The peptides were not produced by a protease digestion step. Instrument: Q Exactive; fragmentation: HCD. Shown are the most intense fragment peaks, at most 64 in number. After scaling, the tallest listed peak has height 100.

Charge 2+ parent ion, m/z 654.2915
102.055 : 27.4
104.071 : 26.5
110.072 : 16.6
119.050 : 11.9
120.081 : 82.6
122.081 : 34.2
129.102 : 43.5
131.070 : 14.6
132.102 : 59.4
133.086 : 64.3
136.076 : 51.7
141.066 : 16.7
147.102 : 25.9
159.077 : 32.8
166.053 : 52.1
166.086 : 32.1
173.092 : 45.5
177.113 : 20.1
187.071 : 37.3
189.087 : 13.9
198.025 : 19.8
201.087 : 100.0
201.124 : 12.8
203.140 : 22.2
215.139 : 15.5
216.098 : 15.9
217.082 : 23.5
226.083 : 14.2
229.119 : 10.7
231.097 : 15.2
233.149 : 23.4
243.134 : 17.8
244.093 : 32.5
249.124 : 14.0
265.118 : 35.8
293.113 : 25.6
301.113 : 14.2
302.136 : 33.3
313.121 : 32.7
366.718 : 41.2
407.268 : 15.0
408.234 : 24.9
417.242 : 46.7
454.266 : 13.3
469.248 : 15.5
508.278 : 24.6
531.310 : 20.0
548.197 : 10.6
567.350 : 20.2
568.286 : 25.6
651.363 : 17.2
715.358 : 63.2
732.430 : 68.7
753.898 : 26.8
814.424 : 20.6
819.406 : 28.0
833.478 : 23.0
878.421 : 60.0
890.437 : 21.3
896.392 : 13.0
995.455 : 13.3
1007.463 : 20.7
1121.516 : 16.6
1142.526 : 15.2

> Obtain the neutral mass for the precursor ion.
Applying (m/z − 1.00728) × 2 yields 1306.568 Da.

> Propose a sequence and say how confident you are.
GENEYFRVFM[Oxidation], confident

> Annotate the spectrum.
- 102.055: immonium E
- 120.081: immonium F
- 136.076: immonium Y
- 159.077: a2
- 166.053: y1
- 187.071: b2
- 249.124: y2-CH4SO
- 301.113: b3
- 313.121: y2
- 568.286: y4
- 651.363: y5-CH4SO
- 715.358: y5
- 814.424: y6-CH4SO
- 878.421: y6
- 896.392: b7
- 995.455: b8
- 1007.463: y7
- 1121.516: y8
- 1142.526: b9

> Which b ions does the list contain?
b2, b3, b7, b8 and b9.

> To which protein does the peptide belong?
E3 ubiquitin-protein ligase CBL (CBL, P22681), residues 110 to 119.

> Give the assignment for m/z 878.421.
Ion y6 is the peak at m/z 878.421: the last 6 residues (YFRVFM), charge 1+.

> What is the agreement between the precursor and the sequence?
Calculated m/z 654.2899 implies an error of +2.5 ppm.